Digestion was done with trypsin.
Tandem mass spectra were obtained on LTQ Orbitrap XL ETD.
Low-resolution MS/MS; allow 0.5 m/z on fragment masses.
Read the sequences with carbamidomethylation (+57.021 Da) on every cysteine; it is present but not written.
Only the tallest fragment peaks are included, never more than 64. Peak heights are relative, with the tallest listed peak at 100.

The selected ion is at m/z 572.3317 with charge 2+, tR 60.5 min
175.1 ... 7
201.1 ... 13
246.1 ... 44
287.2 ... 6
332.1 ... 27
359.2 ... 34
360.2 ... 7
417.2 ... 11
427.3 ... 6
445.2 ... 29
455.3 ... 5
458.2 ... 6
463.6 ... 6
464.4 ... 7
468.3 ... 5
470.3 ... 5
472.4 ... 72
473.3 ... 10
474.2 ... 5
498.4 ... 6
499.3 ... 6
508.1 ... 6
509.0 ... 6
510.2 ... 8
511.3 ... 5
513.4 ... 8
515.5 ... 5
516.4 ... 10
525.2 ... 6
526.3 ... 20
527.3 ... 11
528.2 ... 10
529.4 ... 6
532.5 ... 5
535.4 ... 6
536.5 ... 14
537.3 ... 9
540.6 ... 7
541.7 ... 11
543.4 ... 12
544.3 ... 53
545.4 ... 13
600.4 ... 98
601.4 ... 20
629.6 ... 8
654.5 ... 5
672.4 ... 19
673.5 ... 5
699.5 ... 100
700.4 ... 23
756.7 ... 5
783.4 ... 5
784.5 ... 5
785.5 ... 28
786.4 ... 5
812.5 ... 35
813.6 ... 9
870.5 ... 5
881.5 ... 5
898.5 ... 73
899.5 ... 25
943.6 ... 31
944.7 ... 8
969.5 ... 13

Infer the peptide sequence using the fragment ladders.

Neutral mass 1142.649 Da (precursor m/z 572.3317, 2+).

y ions in order from the C-terminus, measured from water plus a proton (19.018):
y1 175.1: +156.1 = R
y2 246.1: +71.0 = A
y3 359.2: +113.1 = L/I
y4 472.4: +113.2 = L/I
y5 600.4: +128.0 = K/Q
y6 699.5: +99.1 = V
y7 812.5: +113.0 = L/I
y8 943.6: +131.1 = M
From the end of the y ladder to the whole peptide (MH+): 200.1 = a gap (could be A + E, or L/I + S, or T + V, in either order)

We read the b series from the N-terminus, starting from a proton (1.007):
b2 201.1: +200.1 = a gap (could be A + E, or L/I + S, or T + V, in either order)
b3 332.1: +131.0 = M
b4 445.2: +113.1 = L/I
b5 544.3: +99.1 = V
b6 672.4: +128.1 = K/Q
b7 785.5: +113.1 = L/I
b8 898.5: +113.0 = L/I
b9 969.5: +71.0 = A
Last b ion to MH+ minus water: 156.1 = R

Reading, N- to C-terminus: [200.1]MLV(K/Q)LLAR (unresolved stretches are given as masses). Leu and Ile weigh the same, so both are written L.

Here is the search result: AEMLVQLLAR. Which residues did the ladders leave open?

200.1 = AE (calculated 200.080)
Its calculated mass is 1142.648 Da, and the precursor gives 1142.649.

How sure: secure, 99%
Fragment ions:
175.1,y_1
201.1,b_2
246.1,y_2
332.1,b_3
359.2,y_3
360.2,y_3+i
417.2,a_4
427.3,b_4-H2O
445.2,b_4
455.3,y_4-NH3
472.4,y_4
473.3,y_4+i
526.3,b_5-H2O
544.3,b_5
545.4,b_5+i
600.4,y_5
601.4,y_5+i
654.5,b_6-H2O
672.4,b_6
673.5,b_6+i
699.5,y_6
700.4,y_6+i
785.5,b_7
786.4,b_7+i
812.5,y_7
813.6,y_7+i
870.5,a_8
881.5,b_8-NH3
898.5,b_8
899.5,b_8+i
943.6,y_8
944.7,y_8+i
969.5,b_9